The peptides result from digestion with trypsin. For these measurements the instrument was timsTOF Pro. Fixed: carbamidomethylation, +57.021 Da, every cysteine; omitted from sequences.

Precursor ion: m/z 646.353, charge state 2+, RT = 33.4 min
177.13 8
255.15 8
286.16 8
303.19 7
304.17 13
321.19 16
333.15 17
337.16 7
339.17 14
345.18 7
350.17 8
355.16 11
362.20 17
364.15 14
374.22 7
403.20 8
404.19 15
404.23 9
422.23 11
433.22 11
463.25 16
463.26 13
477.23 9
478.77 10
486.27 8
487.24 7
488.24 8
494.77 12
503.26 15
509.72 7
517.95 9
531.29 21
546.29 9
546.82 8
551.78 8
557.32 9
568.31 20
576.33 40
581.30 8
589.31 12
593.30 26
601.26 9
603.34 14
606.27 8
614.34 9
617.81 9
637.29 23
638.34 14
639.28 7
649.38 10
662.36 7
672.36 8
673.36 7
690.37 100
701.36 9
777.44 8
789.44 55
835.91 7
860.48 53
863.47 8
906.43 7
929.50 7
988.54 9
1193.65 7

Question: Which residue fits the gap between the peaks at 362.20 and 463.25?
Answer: Gap: 101.05 | Match: threonine (T) | Residue mass: 101.05

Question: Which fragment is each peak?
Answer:
- y3 +NTK, 362.20
- y4 +T, 463.25
- y5 +L, 576.33
- y6 +N, 690.37
- y7 +V, 789.44
- y8 +A, 860.48
- y9 +Q, 988.54
- y9++, 494.77
- y10++ +F, 568.31
- b3 +VGF, 304.17
- b5 +QA, 503.26
- y3-NH3, 345.18
- y6-H2O, 672.36
- y6-NH3, 673.36
- y8-NH3++, 422.23
- b3-H2O, 286.16
- internal-GFQ, 333.15
- internal-GFQA, 404.19

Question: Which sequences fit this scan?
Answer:
  VGFQAVNLTNTK | secure

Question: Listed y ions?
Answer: y3, y4, y5, y6, y7, y8, y9 and y10.